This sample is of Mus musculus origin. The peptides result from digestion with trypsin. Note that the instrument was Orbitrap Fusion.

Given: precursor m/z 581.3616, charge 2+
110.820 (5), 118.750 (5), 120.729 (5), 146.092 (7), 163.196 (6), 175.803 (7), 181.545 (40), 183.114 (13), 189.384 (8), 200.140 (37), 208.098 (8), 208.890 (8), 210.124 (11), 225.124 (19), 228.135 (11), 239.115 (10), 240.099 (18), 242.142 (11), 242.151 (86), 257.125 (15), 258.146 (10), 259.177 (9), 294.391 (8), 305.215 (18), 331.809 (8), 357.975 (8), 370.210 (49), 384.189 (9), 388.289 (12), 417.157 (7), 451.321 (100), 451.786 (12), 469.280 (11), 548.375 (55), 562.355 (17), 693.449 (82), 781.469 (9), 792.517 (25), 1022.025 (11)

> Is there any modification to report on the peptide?
Yes, as follows: a TMTpro tag on K7.

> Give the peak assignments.
451.321  y1
242.151  b2
693.449  y3
370.210  b3
200.140  int. QV-CO
792.517  y4
225.124  b2-NH3
305.215  intact tag
562.355  y2-H2O
257.125  int. QQ
451.786  y5-H2O++
469.280  b4
228.135  int. QV

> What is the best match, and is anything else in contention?
LQQVLEK(tmtpro) (90%)

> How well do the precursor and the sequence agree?
Against the calculated m/z of 581.3618, the error is -0.3 ppm.

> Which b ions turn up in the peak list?
b2, b3 and b4.

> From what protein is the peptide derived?
Saccharopine dehydrogenase-like oxidoreductase (Sccpdh, Q8R127), residues 52 to 58.

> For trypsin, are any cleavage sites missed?
No missed cleavages.